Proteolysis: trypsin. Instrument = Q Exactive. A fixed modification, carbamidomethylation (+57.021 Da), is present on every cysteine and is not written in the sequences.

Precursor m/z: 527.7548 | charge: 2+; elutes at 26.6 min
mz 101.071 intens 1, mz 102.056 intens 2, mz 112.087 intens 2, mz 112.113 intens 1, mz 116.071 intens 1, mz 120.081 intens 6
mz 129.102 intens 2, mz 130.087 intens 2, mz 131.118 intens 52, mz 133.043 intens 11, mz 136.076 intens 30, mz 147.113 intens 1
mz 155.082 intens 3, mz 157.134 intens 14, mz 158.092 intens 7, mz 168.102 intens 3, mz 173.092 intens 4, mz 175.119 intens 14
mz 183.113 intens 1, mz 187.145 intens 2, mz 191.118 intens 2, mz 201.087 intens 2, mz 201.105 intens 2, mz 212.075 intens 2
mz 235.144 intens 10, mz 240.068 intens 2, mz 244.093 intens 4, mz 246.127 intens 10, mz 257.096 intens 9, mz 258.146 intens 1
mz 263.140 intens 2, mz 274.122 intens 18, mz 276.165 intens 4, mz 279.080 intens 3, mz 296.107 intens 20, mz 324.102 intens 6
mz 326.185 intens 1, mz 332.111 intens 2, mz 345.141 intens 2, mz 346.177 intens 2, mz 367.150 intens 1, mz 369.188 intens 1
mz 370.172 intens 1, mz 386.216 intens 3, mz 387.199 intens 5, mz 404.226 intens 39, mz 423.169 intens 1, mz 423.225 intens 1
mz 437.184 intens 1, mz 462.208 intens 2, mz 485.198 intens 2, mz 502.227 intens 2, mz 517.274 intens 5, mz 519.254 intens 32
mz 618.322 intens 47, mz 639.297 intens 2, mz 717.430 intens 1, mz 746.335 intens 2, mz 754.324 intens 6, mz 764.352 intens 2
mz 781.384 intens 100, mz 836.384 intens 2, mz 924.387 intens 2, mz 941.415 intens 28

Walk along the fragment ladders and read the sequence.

With a charge of 2+, the precursor at m/z 527.7548 amounts to 1053.495 Da as a neutral molecule.

y series, read from the C-terminus, starting from water plus a proton (19.018):
y1 175.119: +156.101 = R
y2 276.165: +101.046 = T
y3 404.226: +128.061 = Q
y4 519.254: +115.028 = D
y5 618.322: +99.068 = V
y6 781.384: +163.062 = Y
y7 941.415: +160.031 = C(+57.02)
Intact peptide (MH+) less the final y ion: 113.09 = L/I

The b series goes from the N-terminus, and its starting value is a proton (1.007):
b2 274.122: +273.115 = a gap consistent with C(+57.02) + L/I, or S + W
b3 437.184: +163.062 = Y

The peptide comes out as LCYVDQTR, calculated mass 1053.491 Da. The mass differences alone cannot distinguish L from I.

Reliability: 0.99
Identified fragments: [(101.071, "Imm-Q"), (112.087, "Imm-R-17"), (133.043, "Imm-C(cam)"), (136.076, "Imm-Y"), (158.092, "y1-17"), (175.119, "y1"), (235.144, "internal YV-28"), (244.093, "internal DQ"), (246.127, "a2"), (263.140, "internal YV"), (274.122, "b2"), (276.165, "y2"), (296.107, "internal CY-28"), (324.102, "internal CY"), (345.141, "internal DQT"), (386.216, "y3-18"), (387.199, "y3-17"), (404.226, "y3"), (423.169, "internal CYV"), (437.184, "b3"), (462.208, "y7-18^2"), (502.227, "y4-17"), (519.254, "y4"), (618.322, "y5"), (764.352, "y6-17"), (781.384, "y6"), (924.387, "y7-17"), (941.415, "y7")]